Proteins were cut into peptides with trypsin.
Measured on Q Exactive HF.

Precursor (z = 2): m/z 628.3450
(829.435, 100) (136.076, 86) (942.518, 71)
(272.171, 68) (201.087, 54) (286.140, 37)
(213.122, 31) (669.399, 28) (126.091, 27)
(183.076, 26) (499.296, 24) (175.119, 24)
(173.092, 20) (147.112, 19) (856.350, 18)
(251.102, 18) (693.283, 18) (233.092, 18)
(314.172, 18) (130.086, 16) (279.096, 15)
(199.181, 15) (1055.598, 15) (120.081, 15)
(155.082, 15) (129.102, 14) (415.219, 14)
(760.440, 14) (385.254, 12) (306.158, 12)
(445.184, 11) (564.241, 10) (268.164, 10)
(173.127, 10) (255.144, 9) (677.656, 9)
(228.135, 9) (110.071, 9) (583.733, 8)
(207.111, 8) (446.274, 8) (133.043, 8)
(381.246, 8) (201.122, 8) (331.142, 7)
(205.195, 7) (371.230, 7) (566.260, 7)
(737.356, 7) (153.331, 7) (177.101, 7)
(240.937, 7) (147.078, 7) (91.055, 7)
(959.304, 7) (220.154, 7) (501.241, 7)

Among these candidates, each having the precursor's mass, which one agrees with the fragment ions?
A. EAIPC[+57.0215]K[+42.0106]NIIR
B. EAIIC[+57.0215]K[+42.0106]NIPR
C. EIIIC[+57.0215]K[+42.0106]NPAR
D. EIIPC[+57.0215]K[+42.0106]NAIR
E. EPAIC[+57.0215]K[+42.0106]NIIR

B, i.e. EAIIC[+57.0215]K[+42.0106]NIPR. Matches among the b and y ions: 5 for A, 11 for B, 1 for C, 1 for D and 1 for E.

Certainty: high, 99%
Fragment matches: 126.091 is Imm-K(ac)-NH3, 133.043 is Imm-C(cam), 173.092 is a2, 175.119 is y1, 183.076 is b2-H2O, 201.087 is b2, 228.135 is int NI, 255.144 is y2-NH3, 272.171 is y2, 314.172 is b3, 331.142 is int C[+57.0215]K[+42.0106], 385.254 is y3, 415.219 is y6 2+, 445.184 is int C[+57.0215]K[+42.0106]N, 499.296 is y4, 669.399 is y5, 829.435 is y6, 942.518 is y7, 1055.598 is y8